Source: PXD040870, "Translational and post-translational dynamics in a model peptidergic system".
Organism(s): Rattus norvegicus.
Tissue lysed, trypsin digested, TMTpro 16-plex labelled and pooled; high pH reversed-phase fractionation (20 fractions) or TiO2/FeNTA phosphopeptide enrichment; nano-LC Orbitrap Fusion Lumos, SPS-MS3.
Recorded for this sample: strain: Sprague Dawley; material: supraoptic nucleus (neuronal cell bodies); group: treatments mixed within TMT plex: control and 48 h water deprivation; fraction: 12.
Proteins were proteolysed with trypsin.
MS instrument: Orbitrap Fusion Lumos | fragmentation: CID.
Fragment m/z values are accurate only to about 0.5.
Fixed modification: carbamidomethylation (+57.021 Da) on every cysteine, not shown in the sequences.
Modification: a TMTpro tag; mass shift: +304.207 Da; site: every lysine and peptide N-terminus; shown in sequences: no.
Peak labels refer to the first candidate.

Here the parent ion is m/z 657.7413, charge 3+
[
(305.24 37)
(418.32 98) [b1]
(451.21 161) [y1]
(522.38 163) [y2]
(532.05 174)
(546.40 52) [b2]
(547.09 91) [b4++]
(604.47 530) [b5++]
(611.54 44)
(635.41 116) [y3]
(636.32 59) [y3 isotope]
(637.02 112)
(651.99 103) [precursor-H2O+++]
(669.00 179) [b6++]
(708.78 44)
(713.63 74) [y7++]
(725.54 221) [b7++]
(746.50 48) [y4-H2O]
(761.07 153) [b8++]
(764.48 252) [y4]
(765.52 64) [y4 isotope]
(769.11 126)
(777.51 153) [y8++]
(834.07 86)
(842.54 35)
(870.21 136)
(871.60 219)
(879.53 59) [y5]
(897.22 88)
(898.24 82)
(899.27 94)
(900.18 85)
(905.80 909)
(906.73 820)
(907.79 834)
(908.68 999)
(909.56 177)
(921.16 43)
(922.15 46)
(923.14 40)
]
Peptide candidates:
- IQNKDELAK - high
PTMs: only the fixed ones | Elemental formula: C69[13C]21H154N16[15N]6O25 | Calculated monoisotopic mass: 1970.1982 Da | Mass error: +2.0 ppm | Backbone bonds with an ion: 7 of 8 | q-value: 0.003 | From protein: Succinate-semialdehyde dehydrogenase, mitochondrial (Aldh5a1, P51650) | Residues: 120-128 | Measured neutral mass: 1970.202 Da | Peptide ends: one end was not made by the enzyme